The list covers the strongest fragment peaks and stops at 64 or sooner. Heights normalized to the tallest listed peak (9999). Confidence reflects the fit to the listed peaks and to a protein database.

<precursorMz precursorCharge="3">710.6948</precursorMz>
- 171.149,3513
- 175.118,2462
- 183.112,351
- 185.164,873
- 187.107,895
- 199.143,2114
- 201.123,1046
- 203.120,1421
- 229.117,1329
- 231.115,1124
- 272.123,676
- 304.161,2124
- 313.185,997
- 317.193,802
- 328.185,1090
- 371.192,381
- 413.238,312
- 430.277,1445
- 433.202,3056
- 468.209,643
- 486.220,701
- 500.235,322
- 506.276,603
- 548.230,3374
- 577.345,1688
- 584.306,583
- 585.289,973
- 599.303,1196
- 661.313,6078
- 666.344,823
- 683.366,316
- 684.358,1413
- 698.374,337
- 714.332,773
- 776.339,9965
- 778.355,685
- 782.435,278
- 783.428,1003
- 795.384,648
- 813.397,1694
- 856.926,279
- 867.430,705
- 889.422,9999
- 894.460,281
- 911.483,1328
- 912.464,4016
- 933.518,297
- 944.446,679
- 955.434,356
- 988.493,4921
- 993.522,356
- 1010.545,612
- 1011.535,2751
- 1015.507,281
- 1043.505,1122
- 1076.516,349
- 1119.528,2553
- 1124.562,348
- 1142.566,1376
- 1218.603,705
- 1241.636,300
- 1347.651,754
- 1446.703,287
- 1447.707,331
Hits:
1. VVN[Deamidated]VGDVVEVMVLDIDEER | low, 60%
Peak identities:
a2 171.149
y1 175.118
b2 199.143
int(VE-CO) 201.123
int(VM-CO) 203.120
int(VE) 229.117
int(VM) 231.115
int(N[Deamidated]VG) 272.123
y2 304.161
int(VVE) 328.185
int(VN[Deamidated]VG) 371.192
b4 413.238
y3 433.202
y4 548.230
b6 585.289
y5 661.313
b7-H2O 666.344
b7 684.358
y6 776.339
b8 783.428
y7 889.422
b9-H2O 894.460
b9 912.464
y8 988.493
b10-H2O 993.522
b10 1011.535
y9 1119.528
b11-H2O 1124.562
b11 1142.566
y10 1218.603
b12 1241.636
y11 1347.651
y12 1446.703
y12 isotope 1447.707

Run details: The sample was sourced from Escherichia coli. Benchmark for protein-based stable isotope probing (Protein-SIP) algorithms. Escherichia coli was grown to near-complete labeling on M9 glucose in which 1% or 10% of the glucose was single-carbon (13C2) or fully labeled (13C1-6) 13C glucose, in triplicate cultures. Labeled cells were then mixed with unlabeled cells at fixed ratios (50% to 99% unlabeled) to test quantification of partial labeling. The sample: strain: K-12; material: cell pellet; medium: M9 minimal medium with glucose. Digestion protease: trypsin. Instrument and fragmentation method: Q Exactive Plus, HCD.